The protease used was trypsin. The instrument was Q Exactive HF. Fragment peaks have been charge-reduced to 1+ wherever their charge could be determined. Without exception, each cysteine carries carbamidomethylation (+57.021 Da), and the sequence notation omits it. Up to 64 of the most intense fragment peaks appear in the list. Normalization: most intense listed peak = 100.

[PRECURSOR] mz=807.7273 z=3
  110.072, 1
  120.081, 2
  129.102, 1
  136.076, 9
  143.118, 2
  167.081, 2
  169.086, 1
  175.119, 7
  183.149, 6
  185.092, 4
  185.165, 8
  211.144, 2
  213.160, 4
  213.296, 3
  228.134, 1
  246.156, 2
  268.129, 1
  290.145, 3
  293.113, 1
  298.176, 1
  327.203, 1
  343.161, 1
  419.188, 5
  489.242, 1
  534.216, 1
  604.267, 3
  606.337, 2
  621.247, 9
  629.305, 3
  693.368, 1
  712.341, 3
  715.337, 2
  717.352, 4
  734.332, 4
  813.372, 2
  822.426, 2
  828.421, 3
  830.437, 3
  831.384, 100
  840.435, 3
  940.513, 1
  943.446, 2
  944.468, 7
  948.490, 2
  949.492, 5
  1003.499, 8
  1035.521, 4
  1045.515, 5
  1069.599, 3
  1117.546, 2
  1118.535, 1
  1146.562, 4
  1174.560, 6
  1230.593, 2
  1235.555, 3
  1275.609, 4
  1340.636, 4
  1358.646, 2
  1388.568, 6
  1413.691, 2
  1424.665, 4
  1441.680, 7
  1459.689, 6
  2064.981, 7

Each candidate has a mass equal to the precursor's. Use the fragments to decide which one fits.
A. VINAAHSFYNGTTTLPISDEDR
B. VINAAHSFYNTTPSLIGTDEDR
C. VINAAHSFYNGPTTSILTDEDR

Selected: A, VINAAHSFYNGTTTLPISDEDR. Matched b and y ions by option: 19 for A, 12 for B and 13 for C.

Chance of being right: 99%
Fragment matches: 831.384 is y_7 | 621.247 is y_5 | 136.076 is Y immonium | 185.165 is a_2 | 1003.499 is b_9 | 175.119 is y_1 | 944.468 is y_8 | 1459.689 is b_14-H2O | 1174.560 is b_11 | 183.149 is int(LP-CO) | 1045.515 is y_9 | 419.188 is y_3 | 734.332 is y_6 | 1275.609 is b_12 | 1146.562 is y_10 | 213.160 is b_2 | 290.145 is y_2 | 629.305 is b_12-H2O++ | 840.435 is b_8 | 1230.593 is y_11-NH3 | 120.081 is F immonium | 211.144 is int(LP) | 822.426 is b_8-H2O | 1117.546 is b_10 | 606.337 is b_6 | 1358.646 is b_13-H2O | 813.372 is y_7-H2O | 327.203 is b_3 | 693.368 is b_7 | 534.216 is y_4 | 298.176 is int(PIS) | 228.134 is int(IN) | 110.072 is H immonium